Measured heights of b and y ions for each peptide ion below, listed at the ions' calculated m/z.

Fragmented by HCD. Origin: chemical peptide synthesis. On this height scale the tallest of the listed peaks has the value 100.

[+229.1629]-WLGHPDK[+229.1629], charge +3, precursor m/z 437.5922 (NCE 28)
pk 294.681 100 y3^2;
pk 362.211 19 b4^2;
pk 363.211 8 y4^2;
pk 376.276 21 y1;
pk 416.250 5 b1;
pk 468.250 2 b6^2;
pk 491.303 24 y2;
pk 529.334 6 b2;
pk 586.355 39 b3;
pk 588.355 55 y3;
pk 723.414 19 b4;
pk 725.414 4 y4

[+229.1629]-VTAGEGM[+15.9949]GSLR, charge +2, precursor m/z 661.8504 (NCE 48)
pk 175.119 100 y1;
pk 288.203 28 y2;
pk 329.239 68 b1;
pk 375.235 12 y3;
pk 430.286 37 b2;
pk 432.257 42 y4;
pk 501.323 32 b3;
pk 558.345 37 b4;
pk 687.387 25 b5;
pk 744.409 37 b6

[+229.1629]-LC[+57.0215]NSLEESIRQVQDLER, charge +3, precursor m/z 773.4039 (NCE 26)
pk 175.119 75 y1;
pk 343.254 25 b1;
pk 417.246 92 y3;
pk 622.341 33 y10^2;
pk 660.331 8 y5;
pk 686.863 25 y11^2;
pk 704.360 17 b4;
pk 716.377 8 b10^2;
pk 759.400 17 y6;
pk 817.444 17 b5;
pk 829.940 8 b12^2;
pk 887.458 17 y7;
pk 946.487 25 b6;
pk 951.483 100 b14^2;
pk 988.479 17 y16^2;
pk 1008.025 8 b15^2;
pk 1072.546 33 b16^2;
pk 1075.529 17 b7

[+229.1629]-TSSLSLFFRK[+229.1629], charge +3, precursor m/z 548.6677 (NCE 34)
pk 376.276 100 y1;
pk 634.864 50 b9^2;
pk 657.393 100 y9^2;
pk 705.398 100 b5;
pk 818.482 50 b6

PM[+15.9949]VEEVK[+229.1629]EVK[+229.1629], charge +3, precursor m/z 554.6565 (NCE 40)
pk 245.095 100 b2;
pk 344.164 12 b3;
pk 376.276 56 y1;
pk 473.206 3 b4;
pk 475.344 30 y2;
pk 481.326 46 y4^2;
pk 529.791 1 b7^2;
pk 530.860 43 y5^2;
pk 595.381 51 y6^2;
pk 602.249 2 b5;
pk 604.387 28 y3;
pk 659.903 82 y7^2;
pk 709.437 82 y8^2;
pk 782.955 4 y9^2;
pk 961.645 3 y4

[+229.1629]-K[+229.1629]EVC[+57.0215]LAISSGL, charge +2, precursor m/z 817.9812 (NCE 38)
pk 132.102 3 y1;
pk 189.123 7 y2;
pk 276.155 3 y3;
pk 363.187 2 y4;
pk 544.831 55 b5^2;
pk 580.349 100 b6^2;
pk 587.428 3 b1;
pk 636.891 20 b7^2;
pk 680.407 10 b8^2;
pk 716.471 4 b2;
pk 723.923 1 b9^2;
pk 752.434 1 b10^2;
pk 815.539 4 b3;
pk 975.570 5 b4;
pk 1088.654 6 b5;
pk 1159.691 10 b6;
pk 1272.775 2 b7

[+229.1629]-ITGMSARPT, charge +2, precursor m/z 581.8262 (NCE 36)
pk 120.066 4 y1;
pk 217.118 71 y2;
pk 343.254 34 b1;
pk 444.302 11 b2;
pk 473.771 100 b7^2;
pk 501.323 21 b3;
pk 522.297 15 b8^2;
pk 632.364 39 b4;
pk 662.329 6 y6;
pk 719.396 52 b5;
pk 790.433 37 b6;
pk 820.398 85 y8;
pk 946.534 11 b7

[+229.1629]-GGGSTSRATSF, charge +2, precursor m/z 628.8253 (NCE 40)
pk 166.086 45 y1;
pk 253.118 54 y2;
pk 287.192 20 b1;
pk 344.213 16 b2;
pk 401.235 37 b3;
pk 416.727 64 b7^2;
pk 488.267 38 b4;
pk 502.770 30 b9^2;
pk 546.286 36 b10^2;
pk 581.304 10 y5;
pk 589.314 100 b5;
pk 676.346 52 b6;
pk 769.384 10 y7;
pk 970.459 19 y10

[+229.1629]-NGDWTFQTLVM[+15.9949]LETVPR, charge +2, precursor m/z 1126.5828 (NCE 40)
pk 175.119 12 y1;
pk 272.172 31 y2;
pk 344.213 23 b1;
pk 371.240 9 y3;
pk 401.235 10 b2;
pk 472.288 24 y4;
pk 516.262 100 b3;
pk 601.330 5 y5;
pk 702.341 18 b4;
pk 714.414 9 y6;
pk 803.389 25 b5;
pk 950.457 15 b6;
pk 1078.516 12 b7;
pk 1179.563 8 b8;
pk 1292.647 4 b9;
pk 1391.716 3 b10

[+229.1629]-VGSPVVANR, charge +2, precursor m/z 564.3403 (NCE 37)
pk 175.119 41 y1;
pk 289.162 4 y2;
pk 329.239 25 b1;
pk 360.199 7 y3;
pk 386.260 14 b2;
pk 459.267 6 y4;
pk 473.292 47 b3;
pk 558.336 3 y5;
pk 570.345 1 b4;
pk 655.389 28 y6;
pk 669.413 100 b5;
pk 742.421 10 y7;
pk 768.482 43 b6;
pk 799.442 85 y8;
pk 839.519 24 b7

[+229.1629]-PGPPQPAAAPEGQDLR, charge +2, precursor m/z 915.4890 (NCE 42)
pk 175.119 35 y1;
pk 288.203 100 y2;
pk 327.223 3 b1;
pk 384.244 47 b2;
pk 403.230 3 y3;
pk 481.297 8 b3;
pk 588.310 22 y5;
pk 706.409 23 b5;
pk 814.405 10 y7;
pk 874.498 7 b7;
pk 885.442 5 y8;
pk 945.536 8 b8;
pk 956.480 4 y9;
pk 1016.573 5 b9;
pk 1027.517 2 y10;
pk 1124.569 12 y11;
pk 1349.681 4 y13;
pk 1446.734 3 y14;
pk 1503.755 2 y15;
pk 1655.859 2 b15

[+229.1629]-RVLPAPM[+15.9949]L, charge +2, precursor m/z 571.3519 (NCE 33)
pk 132.102 4 y1;
pk 279.137 14 y2;
pk 348.242 9 b4^2;
pk 376.190 98 y3;
pk 383.760 40 b5^2;
pk 386.271 9 b1;
pk 432.287 65 b6^2;
pk 447.227 4 y4;
pk 485.340 7 b2;
pk 505.805 74 b7^2;
pk 544.280 10 y5;
pk 598.424 28 b3;
pk 695.477 3 b4;
pk 766.514 100 b5

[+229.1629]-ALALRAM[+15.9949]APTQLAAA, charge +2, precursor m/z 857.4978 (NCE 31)
pk 161.092 3 y2;
pk 232.129 2 y3;
pk 301.207 7 b1;
pk 345.213 2 y4;
pk 414.291 6 b2;
pk 473.272 1 y5;
pk 485.328 4 b3;
pk 486.797 1 b7^2;
pk 522.315 3 b8^2;
pk 598.413 3 b4;
pk 621.366 3 b10^2;
pk 671.372 9 y7;
pk 685.395 39 b11^2;
pk 741.937 63 b12^2;
pk 754.514 3 b5;
pk 777.455 100 b13^2;
pk 812.974 64 b14^2;
pk 972.586 2 b7;
pk 1043.623 5 b8;
pk 1241.724 2 b10;
pk 1300.704 2 y13;
pk 1369.782 3 b11;
pk 1413.788 2 y14

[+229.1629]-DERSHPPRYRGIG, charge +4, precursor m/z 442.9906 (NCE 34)
pk 315.674 3 b3^2;
pk 345.197 57 b1;
pk 402.218 3 b8^3;
pk 427.720 9 b5^2;
pk 432.574 8 y11^3;
pk 456.572 3 b9^3;
pk 458.262 18 y8^2;
pk 474.240 2 b2;
pk 475.588 100 y12^3;
pk 508.606 1 b10^3;
pk 526.791 3 y9^2;
pk 527.613 1 b11^3;
pk 565.309 3 y5;
pk 570.307 9 y10^2